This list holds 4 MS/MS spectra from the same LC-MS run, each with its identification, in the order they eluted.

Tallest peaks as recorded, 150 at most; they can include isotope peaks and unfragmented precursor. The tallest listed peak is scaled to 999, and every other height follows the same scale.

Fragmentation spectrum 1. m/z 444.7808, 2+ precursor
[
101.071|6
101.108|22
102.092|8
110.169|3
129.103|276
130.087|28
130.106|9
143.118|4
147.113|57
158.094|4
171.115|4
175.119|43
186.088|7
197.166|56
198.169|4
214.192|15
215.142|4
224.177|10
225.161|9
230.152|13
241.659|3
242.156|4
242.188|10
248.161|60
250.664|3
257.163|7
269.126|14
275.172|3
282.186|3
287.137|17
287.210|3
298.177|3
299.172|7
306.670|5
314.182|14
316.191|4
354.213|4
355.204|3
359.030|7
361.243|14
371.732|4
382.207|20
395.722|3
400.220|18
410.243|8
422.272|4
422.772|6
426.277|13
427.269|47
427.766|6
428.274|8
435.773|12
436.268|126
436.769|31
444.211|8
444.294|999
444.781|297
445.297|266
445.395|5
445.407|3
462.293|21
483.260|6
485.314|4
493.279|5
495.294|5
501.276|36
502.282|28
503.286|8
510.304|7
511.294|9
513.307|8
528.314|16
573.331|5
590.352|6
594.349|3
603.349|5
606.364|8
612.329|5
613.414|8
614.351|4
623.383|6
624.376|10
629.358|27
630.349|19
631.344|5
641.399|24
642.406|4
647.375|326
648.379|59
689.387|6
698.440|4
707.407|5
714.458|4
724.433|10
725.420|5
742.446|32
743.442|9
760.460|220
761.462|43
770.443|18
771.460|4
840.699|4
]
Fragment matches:
y1 +K 147.113
y2 +T 248.161
y3 +L 361.243
y4 +T 462.293
y5 +Q 590.352
y6 +G 647.375
y7 +I 760.460
b2 +KI 242.188
b4 +GQ 427.269
b5 +T 528.314
b6 +L 641.399
b7 +T 742.446
b7(2+) 371.732
y1-H2O 129.103
y1-NH3 130.087
y2-H2O 230.152
y5-NH3 573.331
y6-H2O 629.358
y6-NH3 630.349
b2-H2O 224.177
b2-NH3 225.161
b3-NH3 282.186
b4-NH3 410.243
b5-H2O 510.304
b5-NH3 511.294
b6-H2O 623.383
b6-NH3 624.376
b7-H2O 724.433
b7-NH3 725.420
a1 101.108
a2 214.192
a7 714.458
precursor-H2O(2+) 435.773
precursor-NH3(2+) 436.268
precursor(2+) 444.781
int. IG-CO 143.118
int. GQ-CO 158.094
int. IG 171.115
int. GQ 186.088
int. TL 215.142
int. GQT-H2O 269.126
int. GQT 287.137
int. IGQ 299.172
int. IGQT 400.220
imm. Q 101.071
y1-H2O M+1 130.106
b4 M+1 428.274
precursor-NH3(2+) M+1 436.769
b6 M+1 642.406
y6 M+1 648.379
y7 M+1 761.462
Best match: KIGQTLTK
Match probability: 99%
Other contenders: n/a
Precursor error: +3.4 ppm | Share of listed intensity explained: 54% | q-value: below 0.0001 | Protein match: Chaperone protein HtpG (htpG, Q728G0) | Organism: Nitratidesulfovibrio vulgaris | Measured neutral mass: 887.547 Da

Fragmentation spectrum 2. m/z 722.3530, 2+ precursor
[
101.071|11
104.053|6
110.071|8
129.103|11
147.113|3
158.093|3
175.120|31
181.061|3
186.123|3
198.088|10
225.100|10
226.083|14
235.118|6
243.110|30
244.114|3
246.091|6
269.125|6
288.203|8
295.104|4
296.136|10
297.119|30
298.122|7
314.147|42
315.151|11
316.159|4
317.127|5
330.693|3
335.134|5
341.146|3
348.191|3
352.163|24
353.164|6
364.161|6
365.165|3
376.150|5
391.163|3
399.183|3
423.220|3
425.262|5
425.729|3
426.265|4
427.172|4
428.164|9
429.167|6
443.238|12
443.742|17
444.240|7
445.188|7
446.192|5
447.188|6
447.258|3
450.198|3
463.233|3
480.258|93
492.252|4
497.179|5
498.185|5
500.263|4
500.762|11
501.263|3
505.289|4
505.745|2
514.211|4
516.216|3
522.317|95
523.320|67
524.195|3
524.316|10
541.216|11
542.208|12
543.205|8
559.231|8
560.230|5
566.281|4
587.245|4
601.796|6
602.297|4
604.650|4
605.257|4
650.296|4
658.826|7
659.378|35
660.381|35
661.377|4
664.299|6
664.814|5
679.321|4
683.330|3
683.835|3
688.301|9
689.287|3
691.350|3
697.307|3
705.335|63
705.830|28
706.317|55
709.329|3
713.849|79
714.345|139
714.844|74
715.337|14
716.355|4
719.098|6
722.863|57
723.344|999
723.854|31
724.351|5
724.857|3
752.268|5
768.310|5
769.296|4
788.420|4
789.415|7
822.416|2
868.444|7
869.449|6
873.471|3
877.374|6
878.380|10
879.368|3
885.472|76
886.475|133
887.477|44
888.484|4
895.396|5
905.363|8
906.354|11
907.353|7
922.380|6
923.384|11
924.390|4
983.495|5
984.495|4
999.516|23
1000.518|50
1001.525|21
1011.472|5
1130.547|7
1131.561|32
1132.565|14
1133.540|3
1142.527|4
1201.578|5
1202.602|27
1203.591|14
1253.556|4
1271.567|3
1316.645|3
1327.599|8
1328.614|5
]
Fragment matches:
y1 +R 175.120
y2 +I 288.203
y3 +H 425.262
y4 +P 522.317
y5 +H 659.378
y6 +E 788.420
y7 +P 885.472
y7(2+) 443.238
y8 +N 999.516
y8(2+) 500.263
y9 +M 1130.547
b2 +QN 243.110
b3 +A 314.147
b4 +M 445.188
b5 +N 559.231
b8 +PEH 922.380
y1-NH3 158.093
y4-NH3 505.289
y7-NH3 868.444
b2-H2O 225.100
b2-NH3 226.083
b3-H2O 296.136
b3-NH3 297.119
b4-H2O 427.172
b4-NH3 428.164
b5-H2O 541.216
b5-NH3 542.208
b8-NH3 905.363
a1 101.071
int. NAM 317.127
int. NPE 341.146
int. PEH 364.161
imm. M 104.053
imm. H 110.071
b2 M+1 244.114
b3-NH3 M+1 298.122
b3 M+1 315.151
int. PEH M+1 365.165
y4 M+1 523.320
b5 M+1 560.230
y7-NH3 M+1 869.449
Best match: QNAMNPEHPHIR
Match probability: 99%
Other contenders: n/a
Precursor error: +5.4 ppm | Share of listed intensity explained: 21% | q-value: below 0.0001 | Protein match: Pyruvate:ferredoxin oxidoreductase (poR, Q726T1) | Organism: Nitratidesulfovibrio vulgaris | Measured neutral mass: 1442.691 Da

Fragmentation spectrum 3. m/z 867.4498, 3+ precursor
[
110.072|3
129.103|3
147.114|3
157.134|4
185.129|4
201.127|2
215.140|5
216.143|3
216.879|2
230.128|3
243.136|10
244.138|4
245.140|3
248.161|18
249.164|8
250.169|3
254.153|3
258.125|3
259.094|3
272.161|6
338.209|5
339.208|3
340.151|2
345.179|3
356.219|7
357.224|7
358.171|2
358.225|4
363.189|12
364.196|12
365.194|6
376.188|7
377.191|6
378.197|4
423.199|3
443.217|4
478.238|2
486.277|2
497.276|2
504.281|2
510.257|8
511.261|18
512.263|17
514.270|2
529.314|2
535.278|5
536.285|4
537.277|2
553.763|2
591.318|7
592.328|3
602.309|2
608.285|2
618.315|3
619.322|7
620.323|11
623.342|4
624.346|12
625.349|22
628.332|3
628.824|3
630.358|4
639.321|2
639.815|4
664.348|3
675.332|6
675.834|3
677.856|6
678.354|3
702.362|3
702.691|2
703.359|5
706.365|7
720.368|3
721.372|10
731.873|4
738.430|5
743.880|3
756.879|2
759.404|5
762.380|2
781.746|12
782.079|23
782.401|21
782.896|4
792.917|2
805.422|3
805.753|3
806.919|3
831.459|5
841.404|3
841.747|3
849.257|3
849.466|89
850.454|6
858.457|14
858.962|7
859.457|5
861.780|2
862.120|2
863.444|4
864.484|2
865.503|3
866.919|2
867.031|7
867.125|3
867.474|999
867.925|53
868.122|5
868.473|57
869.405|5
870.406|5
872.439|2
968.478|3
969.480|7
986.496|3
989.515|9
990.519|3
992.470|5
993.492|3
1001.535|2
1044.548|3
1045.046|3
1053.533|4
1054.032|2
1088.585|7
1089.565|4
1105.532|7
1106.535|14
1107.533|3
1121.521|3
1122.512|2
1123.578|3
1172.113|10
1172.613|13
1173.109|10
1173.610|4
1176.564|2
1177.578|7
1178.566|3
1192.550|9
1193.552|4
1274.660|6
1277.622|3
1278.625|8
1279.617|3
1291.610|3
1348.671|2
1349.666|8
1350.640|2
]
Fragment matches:
y5 529.314
y6 +T 630.358
y7 +E 759.404
y9 +MV 989.515
y10 +V 1088.585
y11 +W 1274.660
y12(2+) +H 706.365
y18(2+) 1044.548
y20(2+) +SA 1123.578
y21(2+) +P 1172.113
y21(3+) 781.746
y22(3+) +A 805.422
b2 +WA 258.125
b9 993.492
b13(2+) 756.879
y11-H2O(2+) 628.824
a2 230.128
precursor-NH3(3+) 861.780
imm. H 110.072
y21(3+) M+1 782.079
y22(3+) M+1 805.753
precursor-NH3(3+) M+1 862.120
y9 M+1 990.519
y18(2+) M+1 1045.046
y21(2+) M+1 1172.613
y21(2+) M+2 1173.109
y21(2+) M+3 1173.610
Best match: WAPSASHKQPVHWVMVETPSAVR
Match probability: 90%
Other contenders: n/a
Precursor error: +6.1 ppm | Share of listed intensity explained: 8% | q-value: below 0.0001 | Protein match: Nitroreductase family protein (DVU_1220, Q72CR3) | Organism: Nitratidesulfovibrio vulgaris | Measured neutral mass: 2599.328 Da
Probable co-eluting peptide: AIEEVAEETGNPEFAK (2+), giving y1 147.114, b2 185.129, b4 443.217, y5 591.318, y7 762.380, y9 992.470, y10 1121.521, y11 1192.550

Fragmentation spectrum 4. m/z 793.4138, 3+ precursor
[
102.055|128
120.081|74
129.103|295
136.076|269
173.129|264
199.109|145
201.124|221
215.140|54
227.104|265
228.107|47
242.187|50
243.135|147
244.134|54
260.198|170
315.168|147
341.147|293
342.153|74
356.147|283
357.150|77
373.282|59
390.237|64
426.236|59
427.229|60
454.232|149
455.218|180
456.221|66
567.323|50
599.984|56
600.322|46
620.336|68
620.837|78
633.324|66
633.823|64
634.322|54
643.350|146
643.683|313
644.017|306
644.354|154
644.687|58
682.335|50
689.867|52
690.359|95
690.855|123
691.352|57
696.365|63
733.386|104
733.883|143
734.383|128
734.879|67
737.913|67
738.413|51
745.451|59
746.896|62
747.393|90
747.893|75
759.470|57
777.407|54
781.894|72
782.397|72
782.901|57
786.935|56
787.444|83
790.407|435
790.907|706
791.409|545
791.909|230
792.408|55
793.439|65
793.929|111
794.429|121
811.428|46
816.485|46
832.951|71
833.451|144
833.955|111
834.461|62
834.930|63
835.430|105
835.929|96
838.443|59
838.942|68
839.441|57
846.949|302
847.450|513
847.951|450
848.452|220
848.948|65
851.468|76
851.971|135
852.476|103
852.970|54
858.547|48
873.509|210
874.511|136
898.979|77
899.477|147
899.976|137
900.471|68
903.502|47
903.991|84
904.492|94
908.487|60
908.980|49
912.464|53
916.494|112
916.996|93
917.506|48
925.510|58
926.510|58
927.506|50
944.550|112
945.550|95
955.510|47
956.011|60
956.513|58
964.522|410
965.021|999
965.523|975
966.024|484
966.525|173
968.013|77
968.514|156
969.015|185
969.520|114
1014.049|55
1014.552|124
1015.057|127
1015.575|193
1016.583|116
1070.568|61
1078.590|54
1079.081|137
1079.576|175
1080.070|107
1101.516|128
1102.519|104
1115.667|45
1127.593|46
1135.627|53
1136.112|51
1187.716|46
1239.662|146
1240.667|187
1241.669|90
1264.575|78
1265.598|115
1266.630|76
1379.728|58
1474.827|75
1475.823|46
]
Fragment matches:
y4 390.237
y7 +EIL 745.451
y8 +A 816.485
y9 +G 873.509
y10 +A 944.550
y11 +A 1015.575
y19(2+) 968.514
b12 1101.516
b13 +Y 1264.575
y1-H2O 129.103
y2-NH3 201.124
imm. E 102.055
imm. Y 136.076
y9 M+1 874.511
y10 M+1 945.550
y19(2+) M+1 969.015
y19(2+) M+2 969.520
y11 M+1 1016.583
b12 M+1 1102.519
Best match: GAGLGSAITDEEYVAAGAEILATAK
Match probability: 90%
Other contenders: n/a
Precursor error: +7.7 ppm | Share of listed intensity explained: 13% | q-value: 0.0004 | Protein match: Alanine dehydrogenase (ald, Q6LX40) | Organism: Methanococcus maripaludis | Measured neutral mass: 2377.220 Da

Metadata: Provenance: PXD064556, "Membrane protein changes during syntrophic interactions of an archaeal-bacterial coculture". Species listed for the study: Nitratidesulfovibrio vulgaris str. Hildenborough and Methanococcus maripaludis S2. Sample conditions: material: whole cells; medium: CCMA medium, anaerobic, 37 °C; time: stationary phase. Enzyme used for proteolysis: trypsin. Mass spectrometer: Orbitrap Exploris 480. Fragmentation method: HCD.